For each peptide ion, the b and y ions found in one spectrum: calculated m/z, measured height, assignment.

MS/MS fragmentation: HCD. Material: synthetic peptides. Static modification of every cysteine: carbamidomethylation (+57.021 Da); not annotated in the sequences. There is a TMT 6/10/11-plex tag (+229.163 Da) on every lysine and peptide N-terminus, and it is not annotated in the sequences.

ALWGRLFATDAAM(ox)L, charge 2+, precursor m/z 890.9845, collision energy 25
279.1373 14 y2
301.2073 8 b1
350.1744 6 y3
414.2914 10 b2
421.2115 3 y4
572.8451 3 b8(2+)
600.3707 7 b3
623.3689 3 b9(2+)
637.2861 3 y6
680.8824 100 b10(2+)
708.3232 2 y7
716.4009 10 b11(2+)
751.9195 36 b12(2+)
825.4372 68 b13(2+)
1073.6458 6 b7
1144.6829 5 b8
1181.5983 3 y11
1245.7306 3 b9
1360.7574 4 b10
1367.6776 4 y12
1431.7946 4 b11
1480.7617 3 y13
1502.8317 5 b12

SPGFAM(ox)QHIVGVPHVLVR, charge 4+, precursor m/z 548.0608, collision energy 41
175.1190 56 y1
274.1874 8 y2
312.2030 41 y5(2+)
317.2022 31 b1
360.7294 35 y6(2+)
387.2714 54 y3
471.2765 34 b3
486.3398 100 y4
551.2711 62 b8(2+)
607.8131 22 b9(2+)
618.3448 48 b4
623.3987 46 y5
657.3473 12 b10(2+)
685.8580 30 b11(2+)
689.3820 48 b5
720.4515 54 y6
735.3923 10 b12(2+)
836.4174 14 b6
876.5414 15 y8
964.4760 14 b7
975.6098 19 y9
1088.6938 6 y10

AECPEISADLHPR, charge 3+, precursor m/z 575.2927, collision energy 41
175.1190 28 y1
205.1190 1 y3(2+)
272.1717 38 y2
301.2073 15 b1
398.2090 1 y7(2+)
409.2306 12 y3
430.2499 49 b2
522.3147 45 y4
590.2806 100 b3
637.3416 14 y5
687.3333 5 b4
708.3787 12 y6
795.4108 41 y7
816.3759 41 b5
908.4948 13 y8
929.4600 5 b6
1037.5375 2 y9
1202.5560 1 b9

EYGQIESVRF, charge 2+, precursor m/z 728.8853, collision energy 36
166.0863 4 y1
322.1874 8 y2
359.2128 46 b1
421.2558 6 y3
508.2878 33 y4
522.2761 16 b2
579.2976 17 b3
637.3304 9 y5
646.3458 17 b9(2+)
707.3562 100 b4
750.4145 7 y6
820.4402 39 b5
878.4730 5 y7
935.4945 21 y8
949.4828 39 b6
1036.5149 26 b7
1098.5579 44 y9
1135.5833 9 b8

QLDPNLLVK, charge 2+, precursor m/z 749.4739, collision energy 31
358.2288 19 b1
376.2757 19 y1
471.3128 12 b2
475.3441 9 y2
586.3398 100 b3
588.4282 7 y3
701.5123 3 y4
797.4355 4 b5
910.5195 6 b6
912.6080 93 y6
1023.6036 11 b7
1027.6349 11 y7
1122.6720 10 b8
1140.7190 11 y8

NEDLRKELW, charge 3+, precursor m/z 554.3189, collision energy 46
205.0972 11 y1
318.1812 3 y2
344.2131 28 b1
429.2375 3 b5(2+)
473.2557 34 b2
537.3371 21 y6(2+)
588.2827 100 b3
659.3718 4 y8(2+)
701.3668 7 b4
804.4817 4 y4
857.4678 6 b5

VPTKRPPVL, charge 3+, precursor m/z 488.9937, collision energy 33
132.1019 13 y1
231.1703 4 y2
328.2231 4 y3
329.2386 42 b1
425.2758 36 y4
442.8021 9 b4(2+)
469.8211 1 y6(2+)
520.3449 3 y7(2+)
520.8527 26 b5(2+)
568.8713 100 y8(2+)
569.3790 52 b6(2+)
581.3770 2 y5
667.4396 2 b8(2+)

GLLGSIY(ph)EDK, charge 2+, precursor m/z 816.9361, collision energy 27
287.1917 9 b1
376.2757 100 y1
400.2757 28 b2
491.3027 11 y2
513.3598 37 b3
570.3813 14 b4
657.4133 13 b5
770.4974 10 b6
863.3749 10 y4
976.4590 7 y5
1013.5270 6 b7
1063.4910 11 y6
1120.5125 26 y7
1142.5696 7 b8
1233.5966 10 y8
1257.5966 43 b9

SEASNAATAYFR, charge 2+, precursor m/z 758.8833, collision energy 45
175.1190 100 y1
317.2022 32 b1
322.1874 12 y2
446.2448 48 b2
485.2507 12 y3
517.2819 39 b3
556.2878 13 y4
604.3140 29 b4
657.3355 8 y5
718.3569 85 b5
728.3726 9 y6
789.3940 59 b6
799.4097 12 y7
860.4312 34 b7
913.4526 10 y8
961.4788 21 b8
1000.4847 12 y9
1032.5159 10 b9
1071.5217 23 y10
1200.5643 8 y11

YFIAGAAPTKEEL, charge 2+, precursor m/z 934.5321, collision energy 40
393.2336 100 b1
540.3019 76 b2
653.3860 27 b3
724.4232 15 b4
747.4450 7 y4
781.4446 21 b5
804.4635 1 b11(2+)
848.4927 3 y5
852.4817 17 b6
923.5188 8 b7
945.5454 22 y6
1016.5825 6 y7
1087.6196 2 y8
1144.6411 4 y9
1215.6782 5 y10
1328.7623 1 y11

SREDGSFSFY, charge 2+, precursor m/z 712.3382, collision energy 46
182.0812 75 y1
317.2022 42 b1
329.1496 22 y2
387.7008 36 b5(2+)
431.2168 45 b6(2+)
473.3033 25 b2
504.7510 13 b7(2+)
563.2500 18 y4
602.3459 27 b3
717.3729 100 b4
774.3943 25 b5
861.4264 38 b6
1008.4948 13 b7

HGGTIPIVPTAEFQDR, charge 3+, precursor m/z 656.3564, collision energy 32
175.1190 10 y1
290.1459 1 y2
291.6635 5 b4(2+)
348.2055 29 b5(2+)
367.2291 4 b1
396.7319 21 b6(2+)
418.2045 2 y3
424.2506 1 b2
453.2740 10 b7(2+)
481.2720 3 b3
482.2302 26 y8(2+)
502.8082 1 b8(2+)
531.7643 3 y9(2+)
565.2729 9 y4
582.3197 27 b4
695.4038 68 b5
765.3526 17 y6
792.4565 2 b6
866.4003 18 y7
905.5406 23 b7
963.4531 100 y8
1004.6090 14 b8
1062.5215 10 y9
1175.6055 2 y10
1272.6583 6 y11

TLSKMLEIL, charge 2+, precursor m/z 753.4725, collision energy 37
245.1860 1 y2
331.2179 9 b1
444.3019 6 b2
444.7996 10 b4(2+)
510.3198 21 b5(2+)
531.3340 4 b3
566.8619 28 b6(2+)
631.3831 100 b7(2+)
687.9252 28 b8(2+)
888.5919 1 b4
975.6110 4 y6
1019.6324 1 b5
1062.6431 4 y7
1175.7271 4 y8
1261.7590 2 b7